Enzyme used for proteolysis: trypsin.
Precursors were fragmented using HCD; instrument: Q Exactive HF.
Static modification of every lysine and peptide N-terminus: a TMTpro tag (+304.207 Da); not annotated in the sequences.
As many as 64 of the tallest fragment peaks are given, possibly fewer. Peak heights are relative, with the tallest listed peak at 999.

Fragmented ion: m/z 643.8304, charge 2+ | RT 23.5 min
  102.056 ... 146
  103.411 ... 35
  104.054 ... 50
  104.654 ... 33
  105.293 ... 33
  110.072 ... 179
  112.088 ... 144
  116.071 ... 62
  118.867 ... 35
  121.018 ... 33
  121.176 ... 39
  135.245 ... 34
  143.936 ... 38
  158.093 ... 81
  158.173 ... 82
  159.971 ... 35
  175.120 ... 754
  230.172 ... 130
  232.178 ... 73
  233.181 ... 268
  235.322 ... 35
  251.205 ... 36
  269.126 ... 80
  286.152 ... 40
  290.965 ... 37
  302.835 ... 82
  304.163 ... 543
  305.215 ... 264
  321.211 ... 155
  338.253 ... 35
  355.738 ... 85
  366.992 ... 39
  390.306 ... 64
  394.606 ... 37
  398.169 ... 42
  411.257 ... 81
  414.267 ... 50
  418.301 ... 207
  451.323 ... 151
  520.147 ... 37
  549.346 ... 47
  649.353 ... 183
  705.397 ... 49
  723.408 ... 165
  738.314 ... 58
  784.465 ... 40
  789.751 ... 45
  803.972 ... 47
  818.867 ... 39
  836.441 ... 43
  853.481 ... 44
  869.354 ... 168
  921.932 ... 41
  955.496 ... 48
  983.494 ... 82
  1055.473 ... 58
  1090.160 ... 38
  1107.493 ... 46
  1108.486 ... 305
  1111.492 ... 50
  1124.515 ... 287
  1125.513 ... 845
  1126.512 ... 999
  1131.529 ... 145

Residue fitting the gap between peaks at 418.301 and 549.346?
The peaks are 131.045 apart, matching methionine (M) with residue mass 131.040.

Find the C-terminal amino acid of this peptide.
Arginine (R).

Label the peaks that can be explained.
* 175.120 = y(1) +R
* 304.163 = y(2) +E
* 738.314 = y(6)
* 869.354 = y(7) +M
* 418.301 = b(1) +L
* 549.346 = b(2) +M
* 723.408 = b(4) +SS
* 983.494 = b(6) +ME
* 158.093 = y(1)-NH3
* 286.152 = y(2)-H2O
* 705.397 = b(4)-H2O
* 836.441 = b(5)-H2O
* 390.306 = a(1)
* 955.496 = a(6)
* 102.056 = immonium E
* 104.054 = immonium M
* 112.088 = immonium R-NH3
* 305.215 = cleaved tag

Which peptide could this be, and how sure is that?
{"LMSSMEER": "almost certain, 98%"}